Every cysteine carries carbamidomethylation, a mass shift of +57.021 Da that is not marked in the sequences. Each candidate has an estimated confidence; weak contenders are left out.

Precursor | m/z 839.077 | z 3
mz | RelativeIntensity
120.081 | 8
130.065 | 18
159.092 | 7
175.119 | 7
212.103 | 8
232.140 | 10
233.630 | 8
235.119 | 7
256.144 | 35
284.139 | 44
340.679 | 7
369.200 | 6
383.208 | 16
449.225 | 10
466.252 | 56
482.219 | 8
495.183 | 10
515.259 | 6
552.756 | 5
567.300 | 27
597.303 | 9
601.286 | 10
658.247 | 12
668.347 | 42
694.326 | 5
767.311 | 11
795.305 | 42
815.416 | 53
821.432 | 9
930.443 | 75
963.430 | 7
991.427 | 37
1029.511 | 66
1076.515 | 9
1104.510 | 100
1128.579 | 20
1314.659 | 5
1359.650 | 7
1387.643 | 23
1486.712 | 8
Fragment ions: 175.119 -> y1 +R; 232.140 -> y2 +G; 369.200 -> y3 +H; 466.252 -> y4 +P; 233.630 -> y4^2+; 567.300 -> y5 +T; 668.347 -> y6 +T; 815.416 -> y7 +F; 930.443 -> y8 +D; 1029.511 -> y9 +V; 515.259 -> y9^2+; 1128.579 -> y10 +V; 1314.659 -> y11 +W; 495.183 -> b5; 658.247 -> b6 +Y; 795.305 -> b7 +H; 991.427 -> b9 +PV; 1104.510 -> b10 +L; 552.756 -> b10^2+; 601.286 -> b11^2+ +P; 1387.643 -> b12 +W; 694.326 -> b12^2+; 1486.712 -> b13 +V; 449.225 -> y4-NH3; 767.311 -> a7; 963.430 -> a9; 1076.515 -> a10; 1359.650 -> a12; 212.103 -> int(PN); 235.119 -> int(HP); 256.144 -> int(PW-CO); 284.139 -> int(PW); 383.208 -> int(PWV); 597.303 -> int(PWVVD); 120.081 -> imm. F; 159.092 -> imm. W
Interpretation: [Gln->pyro-Glu]-QGDPNYHPVLPWVVDFTTPHGR (99%)
Modifications: cyclisation to pyroglutamate on the N-terminus | Chemical formula: C117H163N31O32 | Stretches of unproven order: Q1-N5, P8-V9

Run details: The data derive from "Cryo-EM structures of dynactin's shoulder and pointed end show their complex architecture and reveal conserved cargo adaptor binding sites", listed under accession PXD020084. organism=Homo sapiens. Conditions of this sample: run type: fraction series; material: purified dynactin complex from brain; treatment: BS3 crosslinking; dose: 1.5 mM BS3; time: 2 hours crosslinking at 4 °C; extract: peptide size exclusion crosslink enrichment; fraction: SEC fraction 10. Digestion enzyme: trypsin. Recorded on Orbitrap Fusion Lumos.